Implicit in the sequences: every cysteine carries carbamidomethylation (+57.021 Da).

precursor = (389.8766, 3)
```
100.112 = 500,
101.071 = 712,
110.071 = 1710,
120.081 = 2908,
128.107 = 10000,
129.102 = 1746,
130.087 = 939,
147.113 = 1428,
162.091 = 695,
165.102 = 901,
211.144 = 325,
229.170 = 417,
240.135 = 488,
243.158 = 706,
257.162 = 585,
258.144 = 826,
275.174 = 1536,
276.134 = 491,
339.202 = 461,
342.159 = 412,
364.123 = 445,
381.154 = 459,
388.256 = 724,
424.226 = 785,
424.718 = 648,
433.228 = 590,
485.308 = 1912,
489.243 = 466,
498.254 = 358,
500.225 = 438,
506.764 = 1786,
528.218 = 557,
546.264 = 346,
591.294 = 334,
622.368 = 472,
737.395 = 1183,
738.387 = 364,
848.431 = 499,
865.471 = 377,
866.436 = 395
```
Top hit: (+42.01)-IFQDHPLQK
Assignment confidence: firm, 99%
PTMs: acetylation on the N-terminus
Share of listed intensity explained: 85%
Bonds covered: 8 of 8
Source protein: Band 3 anion transport protein (SLC4A1, P02730)
Residues: 543-551
Protein's organism: Homo sapiens
Precursor neutral mass: 1166.608 Da
Order not fixed by the main ion series: none
Ion assignments:
* 147.113 = y1
* 275.174 = y2
* 388.256 = y3
* 485.308 = y4
* 243.158 = y4^2+
* 622.368 = y5
* 737.395 = y6
* 433.228 = y7^2+
* 506.764 = y8^2+
* 342.159 = b5^2+
* 129.102 = y1-18
* 130.087 = y1-17
* 257.162 = y2-18
* 258.144 = y2-17
* 848.431 = y7-17
* 424.226 = y7-18^2+
* 424.718 = y7-17^2+
* 498.254 = y8-17^2+
* 128.107 = a1
* 211.144 = internal-PL
* 276.134 = internal-FQ
* 339.202 = internal-PLQ
* 381.154 = internal-QDH
* 528.218 = internal-FQDH
* 101.071 = immonium Q
* 110.071 = immonium H
* 120.081 = immonium F

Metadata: Source organism: Homo sapiens. The enzyme used for digestion was trypsin. The data were collected using HCD fragmentation.